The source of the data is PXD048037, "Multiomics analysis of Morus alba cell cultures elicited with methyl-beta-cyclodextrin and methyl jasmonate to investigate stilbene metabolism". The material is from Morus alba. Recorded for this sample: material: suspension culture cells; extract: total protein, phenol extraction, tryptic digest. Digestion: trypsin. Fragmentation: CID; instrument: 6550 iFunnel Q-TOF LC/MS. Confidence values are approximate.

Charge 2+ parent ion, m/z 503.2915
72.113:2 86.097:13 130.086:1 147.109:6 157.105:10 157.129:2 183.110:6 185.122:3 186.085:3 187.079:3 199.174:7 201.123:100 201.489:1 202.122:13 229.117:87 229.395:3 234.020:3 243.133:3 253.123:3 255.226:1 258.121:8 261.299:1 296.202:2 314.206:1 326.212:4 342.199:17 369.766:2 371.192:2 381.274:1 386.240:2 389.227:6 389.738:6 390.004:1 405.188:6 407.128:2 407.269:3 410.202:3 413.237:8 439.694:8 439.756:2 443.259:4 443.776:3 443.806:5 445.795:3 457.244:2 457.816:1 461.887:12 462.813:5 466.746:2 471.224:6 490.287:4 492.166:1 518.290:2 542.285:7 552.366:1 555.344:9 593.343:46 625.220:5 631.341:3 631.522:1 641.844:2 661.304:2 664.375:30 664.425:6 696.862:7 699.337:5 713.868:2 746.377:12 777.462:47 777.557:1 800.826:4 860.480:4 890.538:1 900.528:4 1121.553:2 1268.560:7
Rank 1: DLLAWFIK
Match probability: 99%
Other contenders: -
Modified residues: none | Chemical formula: C51H76N10O11 | Share of listed intensity explained: 64% | Bonds covered: 7 of 7 | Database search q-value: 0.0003 | From protein: Dienelactone hydrolase domain-containing protein (L484_010049, W9RL70) | Precursor neutral mass: 1004.568 Da | Order not fixed by the main ion series: none
Peak annotations: 147.109 y1, 407.269 y3, 593.343 y4, 664.375 y5, 777.462 y6, 389.227 y6++, 890.538 y7, 229.117 b2, 342.199 b3, 413.237 b4, 746.377 b6, 130.086 y1-NH3, 201.123 a2, 314.206 a3, 258.121 int(AW), 405.188 int(AWF), 86.097 imm(L/I)